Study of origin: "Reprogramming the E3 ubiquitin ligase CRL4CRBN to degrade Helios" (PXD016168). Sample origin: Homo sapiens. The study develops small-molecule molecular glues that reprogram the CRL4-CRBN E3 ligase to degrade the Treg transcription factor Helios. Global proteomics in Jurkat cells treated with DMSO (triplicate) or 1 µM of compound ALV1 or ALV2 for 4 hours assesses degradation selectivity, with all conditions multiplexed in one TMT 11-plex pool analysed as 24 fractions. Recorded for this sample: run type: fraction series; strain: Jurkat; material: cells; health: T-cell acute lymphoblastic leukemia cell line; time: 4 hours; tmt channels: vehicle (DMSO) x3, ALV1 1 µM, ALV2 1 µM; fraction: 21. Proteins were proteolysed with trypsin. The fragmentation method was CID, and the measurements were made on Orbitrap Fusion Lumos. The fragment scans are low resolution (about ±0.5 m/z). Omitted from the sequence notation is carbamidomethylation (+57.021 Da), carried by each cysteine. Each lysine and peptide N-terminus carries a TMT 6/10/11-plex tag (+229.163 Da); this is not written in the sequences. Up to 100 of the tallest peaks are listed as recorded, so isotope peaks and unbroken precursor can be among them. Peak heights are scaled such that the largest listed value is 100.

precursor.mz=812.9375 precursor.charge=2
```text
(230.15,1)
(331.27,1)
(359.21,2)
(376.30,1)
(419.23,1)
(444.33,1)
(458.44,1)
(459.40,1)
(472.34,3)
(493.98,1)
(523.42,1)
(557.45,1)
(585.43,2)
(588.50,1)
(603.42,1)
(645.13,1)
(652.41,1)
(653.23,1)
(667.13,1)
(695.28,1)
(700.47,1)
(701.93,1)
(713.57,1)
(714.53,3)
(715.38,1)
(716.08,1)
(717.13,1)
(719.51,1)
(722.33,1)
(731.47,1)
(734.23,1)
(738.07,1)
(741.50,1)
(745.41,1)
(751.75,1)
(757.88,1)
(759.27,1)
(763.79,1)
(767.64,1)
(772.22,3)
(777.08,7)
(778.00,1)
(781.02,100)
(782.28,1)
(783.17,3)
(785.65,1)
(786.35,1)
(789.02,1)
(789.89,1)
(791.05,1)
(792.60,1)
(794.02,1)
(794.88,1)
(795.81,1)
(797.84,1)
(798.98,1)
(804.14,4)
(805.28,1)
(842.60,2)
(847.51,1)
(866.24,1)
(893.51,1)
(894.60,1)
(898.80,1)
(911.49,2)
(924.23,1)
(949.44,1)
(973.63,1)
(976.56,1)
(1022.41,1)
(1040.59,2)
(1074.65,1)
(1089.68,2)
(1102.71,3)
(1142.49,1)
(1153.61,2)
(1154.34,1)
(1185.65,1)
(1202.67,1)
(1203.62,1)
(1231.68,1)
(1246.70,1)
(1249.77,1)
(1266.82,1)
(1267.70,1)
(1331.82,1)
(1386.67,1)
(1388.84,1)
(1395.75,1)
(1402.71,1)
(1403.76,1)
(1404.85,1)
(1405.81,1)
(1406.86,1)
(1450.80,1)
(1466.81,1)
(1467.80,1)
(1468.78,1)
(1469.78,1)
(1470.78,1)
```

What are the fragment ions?
359.21  b1
472.34  b2
585.43  b3
714.53  b4
715.38  b4 isotope
804.14  parent-H2O 2+
1102.71  b7

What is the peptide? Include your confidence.
EIIEQMEM(+15.99)K
Confidence: almost certain

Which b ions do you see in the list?
b1, b2, b3, b4 and b7.

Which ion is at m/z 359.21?
The peak at m/z 359.21 is the ion b1, which here means the first residue (E), charge 1+.

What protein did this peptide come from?
Exocyst complex component 5 (EXOC5, O00471), residues 523 to 531.